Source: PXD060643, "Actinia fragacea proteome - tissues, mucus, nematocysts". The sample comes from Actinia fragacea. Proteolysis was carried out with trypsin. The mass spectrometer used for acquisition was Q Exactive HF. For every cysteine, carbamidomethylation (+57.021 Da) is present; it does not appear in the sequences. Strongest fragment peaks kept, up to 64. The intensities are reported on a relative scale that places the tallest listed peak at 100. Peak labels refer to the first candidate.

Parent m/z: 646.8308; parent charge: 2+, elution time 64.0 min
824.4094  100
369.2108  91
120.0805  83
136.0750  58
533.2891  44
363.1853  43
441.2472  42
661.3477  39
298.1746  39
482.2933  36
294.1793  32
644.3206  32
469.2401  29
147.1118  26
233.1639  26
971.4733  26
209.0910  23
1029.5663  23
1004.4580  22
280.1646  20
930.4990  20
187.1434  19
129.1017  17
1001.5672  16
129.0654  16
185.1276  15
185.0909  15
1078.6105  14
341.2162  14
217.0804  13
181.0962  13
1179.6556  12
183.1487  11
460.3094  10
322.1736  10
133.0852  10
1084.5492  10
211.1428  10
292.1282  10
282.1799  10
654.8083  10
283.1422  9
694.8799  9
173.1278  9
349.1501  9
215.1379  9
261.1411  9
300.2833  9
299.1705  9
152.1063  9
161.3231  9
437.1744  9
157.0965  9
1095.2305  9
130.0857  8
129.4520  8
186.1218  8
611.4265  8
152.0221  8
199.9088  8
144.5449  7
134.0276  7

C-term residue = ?
Residue: lysine (K).

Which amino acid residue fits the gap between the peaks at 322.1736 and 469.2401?
The peaks are 147.0665 apart, matching phenylalanine (F) with residue mass 147.0684.

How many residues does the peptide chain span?
Number of residues: 11.

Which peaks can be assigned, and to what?
y1 +K	147.1118
y3 +SE	363.1853
y5 +GI	533.2891
y6 +Q	661.3477
y7 +Y	824.4094
y8 +F	971.4733
b2 +[Gln->pyro-Glu]-QP	209.0910
b3 +L	322.1736
b4 +F	469.2401
y1-H2O	129.1017
y1-NH3	130.0857
y6-NH3	644.3206
a2	181.0962
a3	294.1793
a4	441.2472
int PL-CO	183.1487
int PL	211.1428
int SE	217.0804
int YQ	292.1282
int QGI	299.1705
int YQG	349.1501
immonium F	120.0805
immonium Y	136.0750

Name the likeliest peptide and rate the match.
[Gln->pyro-Glu]-QPLFYQGISEK, almost certain, 99%

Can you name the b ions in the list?
b2, b3 and b4.